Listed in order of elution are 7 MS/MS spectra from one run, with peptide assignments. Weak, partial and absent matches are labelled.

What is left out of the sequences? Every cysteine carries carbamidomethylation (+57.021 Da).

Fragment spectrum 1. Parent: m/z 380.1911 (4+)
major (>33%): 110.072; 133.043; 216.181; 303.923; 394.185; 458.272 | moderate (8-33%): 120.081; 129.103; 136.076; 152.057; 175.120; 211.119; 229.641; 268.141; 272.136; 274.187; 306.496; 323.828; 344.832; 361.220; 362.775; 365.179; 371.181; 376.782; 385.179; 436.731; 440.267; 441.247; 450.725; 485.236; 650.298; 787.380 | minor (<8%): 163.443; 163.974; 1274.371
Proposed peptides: {"DRPGHSHLCPSVR": "99%"}
Monoisotopic mass: 1516.7317 Da
Species: Mus musculus
Peak identities: y1 at 175.120; y2 at 274.187; y3 at 361.220; y4 at 458.272; y4++ at 229.641; b2 at 272.136; b6 at 650.298; b7++ at 394.185; b8++ at 450.725; y4-H2O at 440.267; y4-NH3 at 441.247; b7-H2O++ at 385.179; imm H at 110.072; imm C(cam) at 133.043

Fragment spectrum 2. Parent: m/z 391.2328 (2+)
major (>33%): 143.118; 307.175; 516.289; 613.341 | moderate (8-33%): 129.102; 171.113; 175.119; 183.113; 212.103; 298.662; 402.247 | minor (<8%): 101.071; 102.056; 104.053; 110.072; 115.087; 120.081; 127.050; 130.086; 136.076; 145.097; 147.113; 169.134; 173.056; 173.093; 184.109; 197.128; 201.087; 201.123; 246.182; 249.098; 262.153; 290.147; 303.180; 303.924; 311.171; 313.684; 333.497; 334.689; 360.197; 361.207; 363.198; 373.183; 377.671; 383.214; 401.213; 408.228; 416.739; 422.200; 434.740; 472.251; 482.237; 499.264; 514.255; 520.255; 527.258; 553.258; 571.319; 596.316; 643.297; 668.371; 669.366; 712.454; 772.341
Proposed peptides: {"LPVAPER": "60%", "IPVPAER": "30%"}
The fragments do not clearly separate these candidates.
Peak identities for the first candidate: y1 at 175.119; y3 at 401.213; y4 at 472.251; y5 at 571.319; y6 at 668.371; y6++ at 334.689; imm E at 102.056

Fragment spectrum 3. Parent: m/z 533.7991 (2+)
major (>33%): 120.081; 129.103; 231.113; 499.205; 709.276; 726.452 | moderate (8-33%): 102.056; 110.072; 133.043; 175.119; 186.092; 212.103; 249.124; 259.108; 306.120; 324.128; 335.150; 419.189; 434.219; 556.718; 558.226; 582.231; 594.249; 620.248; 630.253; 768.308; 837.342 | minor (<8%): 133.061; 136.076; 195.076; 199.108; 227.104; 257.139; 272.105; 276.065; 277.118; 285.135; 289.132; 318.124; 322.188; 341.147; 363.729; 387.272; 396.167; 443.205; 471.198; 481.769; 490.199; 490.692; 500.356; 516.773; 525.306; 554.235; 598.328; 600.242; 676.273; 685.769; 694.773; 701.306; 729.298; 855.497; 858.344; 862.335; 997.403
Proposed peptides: {"NPEPELLVR": "90%"}
Monoisotopic mass: 1065.5819 Da
Species: Mus musculus
Peak identities: y1 at 175.119; y3 at 387.272; y4 at 500.356; y6 at 726.452; y6++ at 363.729; y7 at 855.497; b2 at 212.103; b3 at 341.147; b2-NH3 at 195.076; imm E at 102.056
Probably co-isolated: EFGEHFEFDCKDCVCR, charge 4, m/z 534.47; its peaks: b2 at 277.118; y2 at 335.150; y3 at 434.219; y4 at 594.249; b5 at 600.242; y5 at 709.276; y7 at 997.403

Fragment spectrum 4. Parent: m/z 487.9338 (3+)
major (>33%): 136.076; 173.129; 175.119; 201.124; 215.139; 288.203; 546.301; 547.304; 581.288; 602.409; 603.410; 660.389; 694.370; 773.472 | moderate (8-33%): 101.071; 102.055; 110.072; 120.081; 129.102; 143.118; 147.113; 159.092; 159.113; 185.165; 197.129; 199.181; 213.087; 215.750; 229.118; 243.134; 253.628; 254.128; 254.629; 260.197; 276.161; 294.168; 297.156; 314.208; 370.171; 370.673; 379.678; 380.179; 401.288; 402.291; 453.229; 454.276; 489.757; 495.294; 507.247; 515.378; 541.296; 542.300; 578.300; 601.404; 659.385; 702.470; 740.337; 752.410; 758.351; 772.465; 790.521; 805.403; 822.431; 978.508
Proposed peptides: {"EKLTPAQLQFMR": "90%"}
Monoisotopic mass: 1460.7810 Da
Species: Mus musculus
Peak identities: y1 at 175.119; y3 at 453.229; y4 at 581.288; y5 at 694.370; y6 at 822.431; y6-NH3 at 805.403; b5-H2O++ at 276.161; a1 at 102.055; imm Q at 101.071; imm F at 120.081

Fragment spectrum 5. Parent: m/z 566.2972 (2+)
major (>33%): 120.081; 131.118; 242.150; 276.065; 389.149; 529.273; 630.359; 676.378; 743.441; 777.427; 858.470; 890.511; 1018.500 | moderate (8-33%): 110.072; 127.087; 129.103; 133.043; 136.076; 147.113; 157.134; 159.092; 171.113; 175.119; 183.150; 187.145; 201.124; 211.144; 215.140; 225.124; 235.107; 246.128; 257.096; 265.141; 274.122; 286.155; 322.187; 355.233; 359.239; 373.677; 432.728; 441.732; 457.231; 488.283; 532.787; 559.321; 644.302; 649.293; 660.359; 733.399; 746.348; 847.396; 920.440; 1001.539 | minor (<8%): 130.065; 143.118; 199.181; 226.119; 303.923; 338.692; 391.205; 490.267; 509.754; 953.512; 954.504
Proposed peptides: {"ICDIAAELAR": "99%"}
Monoisotopic mass: 1130.5754 Da
Species: Mus musculus
Peak identities: y1 at 175.119; y3 at 359.239; y4 at 488.283; y5 at 559.321; y6 at 630.359; y7 at 743.441; y8 at 858.470; y9 at 1018.500; y9++ at 509.754; b2 at 274.122; b3 at 389.149; b6 at 644.302; a2 at 246.128; imm C(cam) at 133.043

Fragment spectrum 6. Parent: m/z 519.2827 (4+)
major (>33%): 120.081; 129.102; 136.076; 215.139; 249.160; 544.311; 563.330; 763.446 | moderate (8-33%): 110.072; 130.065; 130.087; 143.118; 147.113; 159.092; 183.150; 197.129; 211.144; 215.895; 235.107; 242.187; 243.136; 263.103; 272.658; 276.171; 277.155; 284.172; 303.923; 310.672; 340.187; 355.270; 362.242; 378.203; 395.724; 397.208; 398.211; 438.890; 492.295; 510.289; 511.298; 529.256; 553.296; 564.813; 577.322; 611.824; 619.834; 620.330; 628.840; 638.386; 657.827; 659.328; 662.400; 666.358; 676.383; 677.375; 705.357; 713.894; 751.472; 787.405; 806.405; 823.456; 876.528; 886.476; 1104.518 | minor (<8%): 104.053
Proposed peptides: {"FKWWGLQNKVENFIHK": "99%"}
Monoisotopic mass: 2073.0949 Da
Species: Mus musculus
Peak identities: y1 at 147.113; y2 at 284.172; y6 at 787.405; y7 at 886.476; y9++ at 564.813; y10++ at 628.840; y12++ at 713.894; b2 at 276.171; b5 at 705.357; y1-H2O at 129.102; y1-NH3 at 130.087; y10-H2O++ at 619.834; y10-NH3++ at 620.330; y11-H2O++ at 676.383; imm H at 110.072; imm F at 120.081; imm W at 159.092
Probably co-isolated: LKIPEGLFDPSNVK, charge 3, m/z 519.63; its peaks: b2 at 242.187; b3 at 355.270; y5 at 544.311; b6 at 638.386; b7 at 751.472; y7 at 806.405

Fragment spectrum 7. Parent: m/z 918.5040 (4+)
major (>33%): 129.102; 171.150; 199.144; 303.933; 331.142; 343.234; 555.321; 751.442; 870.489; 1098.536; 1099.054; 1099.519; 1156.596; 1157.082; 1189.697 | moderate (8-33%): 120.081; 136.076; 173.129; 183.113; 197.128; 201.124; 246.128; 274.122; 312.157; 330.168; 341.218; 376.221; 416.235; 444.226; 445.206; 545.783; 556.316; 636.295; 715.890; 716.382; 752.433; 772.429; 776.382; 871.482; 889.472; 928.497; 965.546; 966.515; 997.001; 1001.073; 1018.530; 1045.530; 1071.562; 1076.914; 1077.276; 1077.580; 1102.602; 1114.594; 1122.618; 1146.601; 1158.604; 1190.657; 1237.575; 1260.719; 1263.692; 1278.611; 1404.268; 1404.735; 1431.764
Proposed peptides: {"ISELDAFLKEPALNEANLSNLKAPLDIPVPDPVK": "90%"}
Monoisotopic mass: 3669.9869 Da
Species: Mus musculus
Peak identities: y3 at 343.234; y5 at 555.321; y7 at 751.442; y7++ at 376.221; y11 at 1189.697; y12 at 1260.719; y18++ at 965.546; y19++ at 1001.073; y21++ at 1122.618; y30+++ at 1076.914; y31+++ at 1114.594; b2 at 201.124; b3 at 330.168; b7 at 776.382; b8 at 889.472; b10 at 1146.601; b26++ at 1404.268; y1-H2O at 129.102; b2-H2O at 183.113; b3-H2O at 312.157; a2 at 173.129; imm F at 120.081

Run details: Derived from Mus musculus. Conditions of this sample: genotype: wild type; health: healthy. Proteins were proteolysed with trypsin. Acquired on Q Exactive HF-X with HCD.